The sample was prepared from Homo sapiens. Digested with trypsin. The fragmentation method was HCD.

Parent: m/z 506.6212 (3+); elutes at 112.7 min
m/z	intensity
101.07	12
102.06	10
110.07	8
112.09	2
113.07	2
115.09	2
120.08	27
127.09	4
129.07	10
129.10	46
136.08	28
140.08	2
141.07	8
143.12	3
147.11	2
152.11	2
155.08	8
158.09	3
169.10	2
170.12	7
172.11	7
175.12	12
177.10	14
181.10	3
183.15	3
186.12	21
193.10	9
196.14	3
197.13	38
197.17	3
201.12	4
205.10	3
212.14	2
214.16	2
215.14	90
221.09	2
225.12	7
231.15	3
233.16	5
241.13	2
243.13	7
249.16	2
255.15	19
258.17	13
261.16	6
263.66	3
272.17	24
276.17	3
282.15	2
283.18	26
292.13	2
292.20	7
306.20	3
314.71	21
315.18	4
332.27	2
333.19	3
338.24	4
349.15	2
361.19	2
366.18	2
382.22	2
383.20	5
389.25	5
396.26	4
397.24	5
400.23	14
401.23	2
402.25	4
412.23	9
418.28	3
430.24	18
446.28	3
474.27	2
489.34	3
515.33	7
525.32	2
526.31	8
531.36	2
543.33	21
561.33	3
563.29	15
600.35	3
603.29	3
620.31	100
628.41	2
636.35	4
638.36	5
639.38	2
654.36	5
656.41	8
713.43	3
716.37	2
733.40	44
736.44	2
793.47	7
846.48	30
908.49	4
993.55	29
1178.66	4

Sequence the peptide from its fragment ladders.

The neutral mass is 1516.842 Da for the 3+ precursor at m/z 506.6212.

From a start of water plus a proton (19.018), the y ions read from the C-terminal end:
y1 175.12: +156.10 = R
y2 272.17: +97.05 = P
y3 400.23: +128.06 = Q
y4 563.29: +163.06 = Y
y5 620.31: +57.02 = G
y6 733.40: +113.09 = L/I
y7 846.48: +113.08 = L/I
y8 993.55: +147.07 = F
y10 1178.66: +185.11 = tentatively G + K, order unknown
Remaining mass between the last y ion and MH+: 339.19 = a gap, left open

Combined: <gap 339.19><gap 185.11>FLLGYQPR. These steps give only the mass of each gap. Each L may be isoleucine.

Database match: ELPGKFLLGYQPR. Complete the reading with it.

The gap of 339.19 is ELP, calculated 339.179.
The gap of 185.11 is GK, calculated 185.116.
Its calculated mass is 1516.840 Da, and the precursor gives 1516.842.

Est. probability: 99%
Matched peaks:
620.31 → y_5
215.14 → a_2
733.40 → y_6
846.48 → y_7
993.55 → y_8
136.08 → imm Y
120.08 → imm F
283.18 → int PGK
272.17 → y_2
543.33 → int PGKFL
186.12 → int GK
255.15 → y_2-17
430.24 → int PGKF
563.29 → y_4
400.23 → y_3
175.12 → y_1
101.07 → imm Q
102.06 → a_1
193.10 → int GY-28
155.08 → int PG
656.41 → int PGKFLL
243.13 → b_2
225.12 → b_2-18
261.16 → int FL
389.25 → int KFL
383.20 → y_3-17
638.36 → y_11(2+)
654.36 → b_6-18
233.16 → int FL-28
127.09 → int PG-28
1178.66 → y_10
396.26 → int LPGK
276.17 → int KF
158.09 → y_1-17
603.29 → y_5-17
333.19 → int GKF
561.33 → y_9(2+)
382.22 → y_3-18
349.15 → int GYQ
292.13 → int YQ
112.09 → imm R-17
221.09 → int GY
716.37 → y_6-17
282.15 → y_4(2+)